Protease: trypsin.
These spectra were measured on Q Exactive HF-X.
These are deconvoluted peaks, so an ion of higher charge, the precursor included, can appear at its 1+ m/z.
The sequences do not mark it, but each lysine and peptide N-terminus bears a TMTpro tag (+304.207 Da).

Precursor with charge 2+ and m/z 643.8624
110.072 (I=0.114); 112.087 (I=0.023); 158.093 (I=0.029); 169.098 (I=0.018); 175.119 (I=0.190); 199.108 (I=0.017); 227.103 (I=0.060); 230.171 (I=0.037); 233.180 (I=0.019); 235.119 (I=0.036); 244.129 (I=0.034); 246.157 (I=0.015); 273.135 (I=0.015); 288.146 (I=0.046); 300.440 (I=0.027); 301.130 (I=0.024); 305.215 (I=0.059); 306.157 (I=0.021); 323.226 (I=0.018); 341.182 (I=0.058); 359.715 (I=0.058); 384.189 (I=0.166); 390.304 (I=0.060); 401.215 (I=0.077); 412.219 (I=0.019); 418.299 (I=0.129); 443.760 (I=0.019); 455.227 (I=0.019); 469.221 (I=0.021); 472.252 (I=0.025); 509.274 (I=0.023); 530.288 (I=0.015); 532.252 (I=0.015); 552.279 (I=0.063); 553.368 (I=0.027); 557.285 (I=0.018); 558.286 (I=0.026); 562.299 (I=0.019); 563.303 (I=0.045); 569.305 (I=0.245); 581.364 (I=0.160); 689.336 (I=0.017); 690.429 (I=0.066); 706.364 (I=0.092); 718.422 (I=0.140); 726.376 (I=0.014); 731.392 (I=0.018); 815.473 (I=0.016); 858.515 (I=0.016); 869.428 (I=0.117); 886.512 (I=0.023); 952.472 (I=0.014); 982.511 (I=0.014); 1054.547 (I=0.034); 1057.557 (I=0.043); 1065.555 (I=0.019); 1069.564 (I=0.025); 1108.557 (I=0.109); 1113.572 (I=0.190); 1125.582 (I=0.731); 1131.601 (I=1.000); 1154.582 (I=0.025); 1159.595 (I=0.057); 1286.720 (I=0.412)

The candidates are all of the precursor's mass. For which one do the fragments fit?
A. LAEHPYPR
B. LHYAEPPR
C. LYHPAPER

LYHPAPER, listed as C. b and y ion matches: 3 for A, 5 for B and 12 for C.

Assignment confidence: 0.99
Fragment assignments:
110.072: imm(H)
112.087: imm(R-17)
158.093: y1-17
175.119: y1
305.215: tag ion
306.157: int HPA
384.189: y3-17
390.304: a1
401.215: y3
418.299: b1
443.760: b5^2
455.227: y4-17
469.221: int YHPA
472.252: y4
552.279: y5-17
553.368: a2
569.305: y5
581.364: b2
689.336: y6-17
690.429: a3
706.364: y6
718.422: b3
815.473: b4
858.515: a5
869.428: y7
886.512: b5
1286.720: precursor